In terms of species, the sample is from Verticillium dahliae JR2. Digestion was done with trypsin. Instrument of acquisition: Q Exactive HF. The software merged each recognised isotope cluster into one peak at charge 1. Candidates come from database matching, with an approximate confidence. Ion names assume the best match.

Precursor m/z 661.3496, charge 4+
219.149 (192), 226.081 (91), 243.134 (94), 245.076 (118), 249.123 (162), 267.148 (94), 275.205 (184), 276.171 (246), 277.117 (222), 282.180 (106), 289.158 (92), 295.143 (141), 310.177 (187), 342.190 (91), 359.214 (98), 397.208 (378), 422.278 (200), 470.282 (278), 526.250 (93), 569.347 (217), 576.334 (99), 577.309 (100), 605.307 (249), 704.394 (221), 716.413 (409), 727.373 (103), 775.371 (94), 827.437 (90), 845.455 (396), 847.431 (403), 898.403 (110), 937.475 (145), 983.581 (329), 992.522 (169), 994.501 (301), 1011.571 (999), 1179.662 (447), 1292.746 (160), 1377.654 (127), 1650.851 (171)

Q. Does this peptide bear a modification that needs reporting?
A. No, none.

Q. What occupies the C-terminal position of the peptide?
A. Lysine (K)

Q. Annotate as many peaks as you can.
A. 1011.57 b9, 1179.66 b11, 716.41 y5, 845.46 y6, 397.21 int PALD, 983.58 a9, 470.28 b4, 276.17 int FK, 277.12 int FE, 704.39 b13^2, 569.35 y4, 422.28 y3, 275.21 y2, 1650.85 b15, 992.52 y7, 249.12 int TF, 1292.75 b12, 295.14 int FF, 245.08 int DE, 282.18 int PAL, 267.15 int FF-28, 526.25 int PALDE, 342.19 b3, 827.44 y6-18

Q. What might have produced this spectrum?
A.
#1 RGQKPPTFVPALDENFEFFFKK 99%